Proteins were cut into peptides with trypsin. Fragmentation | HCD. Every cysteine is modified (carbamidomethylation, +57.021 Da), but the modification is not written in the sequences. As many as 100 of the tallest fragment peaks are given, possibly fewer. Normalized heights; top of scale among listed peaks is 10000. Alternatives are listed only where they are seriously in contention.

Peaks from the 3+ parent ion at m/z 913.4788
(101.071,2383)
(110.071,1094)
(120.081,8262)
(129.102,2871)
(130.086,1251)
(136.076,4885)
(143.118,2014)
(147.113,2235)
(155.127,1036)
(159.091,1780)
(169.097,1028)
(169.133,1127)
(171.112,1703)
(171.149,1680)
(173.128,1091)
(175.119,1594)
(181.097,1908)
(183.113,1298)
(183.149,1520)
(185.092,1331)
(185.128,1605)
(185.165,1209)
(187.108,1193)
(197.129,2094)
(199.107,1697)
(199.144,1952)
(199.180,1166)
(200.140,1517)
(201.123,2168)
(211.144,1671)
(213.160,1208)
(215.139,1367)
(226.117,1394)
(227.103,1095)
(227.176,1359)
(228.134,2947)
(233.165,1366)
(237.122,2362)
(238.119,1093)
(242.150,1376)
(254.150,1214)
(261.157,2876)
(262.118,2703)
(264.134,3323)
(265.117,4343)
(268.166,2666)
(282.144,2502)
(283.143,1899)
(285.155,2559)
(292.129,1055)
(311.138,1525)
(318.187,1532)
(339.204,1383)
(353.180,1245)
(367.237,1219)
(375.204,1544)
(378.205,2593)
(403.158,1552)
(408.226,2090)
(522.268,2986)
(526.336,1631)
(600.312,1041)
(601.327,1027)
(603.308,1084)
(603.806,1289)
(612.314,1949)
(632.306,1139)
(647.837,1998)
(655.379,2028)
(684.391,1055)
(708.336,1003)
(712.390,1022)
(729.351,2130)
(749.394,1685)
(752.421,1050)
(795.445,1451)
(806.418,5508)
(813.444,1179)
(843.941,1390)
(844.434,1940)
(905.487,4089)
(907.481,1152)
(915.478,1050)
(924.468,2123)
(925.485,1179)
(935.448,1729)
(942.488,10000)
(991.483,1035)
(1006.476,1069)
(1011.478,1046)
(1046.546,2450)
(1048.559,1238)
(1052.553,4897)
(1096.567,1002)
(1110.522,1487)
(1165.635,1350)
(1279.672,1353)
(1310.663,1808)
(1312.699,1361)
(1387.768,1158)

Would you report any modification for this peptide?
Yes, it bears acetylation on the N-terminus.

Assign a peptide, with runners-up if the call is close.
(+42.01)-KQKVEGTEPTTAFNLFVGNLNFNK
How sure: almost certain

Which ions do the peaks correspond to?
immonium Q 101.071, immonium F 120.081, y1-H2O 129.102, y1-NH3 130.086, a1 143.118, y1 147.113, b1 171.112, y2 261.157, b2-NH3 282.144, internal GNL 285.155, y6++ 375.204, y3 408.226, y4 522.268, b4 526.336, b11-H2O++ 612.314, internal PTTAFN 632.306, b12-H2O++ 647.837, b5 655.379, b6 712.390, y6 749.394, b7-H2O 795.445, y7 806.418, b7 813.444, b15++ 843.941, y8 905.487, parent-H2O+++ 907.481, b8-H2O 924.468, b8 942.488, y9 1052.553, y10 1165.635, y11 1279.672

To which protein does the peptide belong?
Nucleolin (NCL, P19338), residues 295 to 318.

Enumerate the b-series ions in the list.
b1, b4, b5, b6, b7, b8 and b15.

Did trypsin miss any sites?
Yes; the enzyme missed 2, after K1 and K3.

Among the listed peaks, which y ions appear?
y1, y2, y3, y4, y6, y7, y8, y9, y10 and y11.